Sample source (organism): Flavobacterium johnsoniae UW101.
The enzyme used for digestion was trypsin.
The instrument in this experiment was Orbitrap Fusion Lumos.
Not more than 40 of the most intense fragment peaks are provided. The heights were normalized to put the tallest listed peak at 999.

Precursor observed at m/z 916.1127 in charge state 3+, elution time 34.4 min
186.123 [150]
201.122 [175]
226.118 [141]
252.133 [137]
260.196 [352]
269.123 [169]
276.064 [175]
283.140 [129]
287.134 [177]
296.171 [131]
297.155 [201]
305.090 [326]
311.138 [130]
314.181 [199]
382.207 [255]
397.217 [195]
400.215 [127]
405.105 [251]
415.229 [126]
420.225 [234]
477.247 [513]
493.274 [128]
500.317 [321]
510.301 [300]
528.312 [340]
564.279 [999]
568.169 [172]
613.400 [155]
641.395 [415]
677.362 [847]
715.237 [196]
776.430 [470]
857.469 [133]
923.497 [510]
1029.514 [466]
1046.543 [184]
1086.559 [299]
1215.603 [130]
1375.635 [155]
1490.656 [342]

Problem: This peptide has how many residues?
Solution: 24 residues in total.

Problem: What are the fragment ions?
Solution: b2 (186.123) | int(IS) (201.122) | y2 (260.196) | int(GQT-H2O) (269.123) | int(DC(+57.02)) (276.064) | int(YF-CO) (283.140) | int(GQT) (287.134) | b3-H2O (296.171) | b3-NH3 (297.155) | int(SGC(+57.02)) (305.090) | int(YF) (311.138) | b3 (314.181) | b4-H2O (397.217) | int(GQTI) (400.215) | int(DC(+57.02)E) (405.105) | b4 (415.229) | y3 (420.225) | y4 (477.247) | a5 (500.317) | b5-H2O (510.301) | b5 (528.312) | y5 (564.279) | int(DC(+57.02)EY) (568.169) | a6 (613.400) | b6 (641.395) | y6 (677.362) | y7 (776.430) | b8 (857.469) | y8 (923.497) | b10 (1029.514) | y9 (1086.559) | y10 (1215.603) | y11 (1375.635) | y12 (1490.656)

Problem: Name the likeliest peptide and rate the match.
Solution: KGQTIISEGDKVDC(+57.02)EYFVISGC(+57.02)LK [very strong, 98%]

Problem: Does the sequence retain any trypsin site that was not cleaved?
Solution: The peptide has 2, after K1 and K11.

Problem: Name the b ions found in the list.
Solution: b2, b3, b4, b5, b6, b8 and b10.

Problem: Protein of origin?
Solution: Cyclic nucleotide-binding protein (Fjoh_3997, A5FCR0), residues 62 to 85.

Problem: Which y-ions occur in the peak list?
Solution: y2, y3, y4, y5, y6, y7, y8, y9, y10, y11 and y12.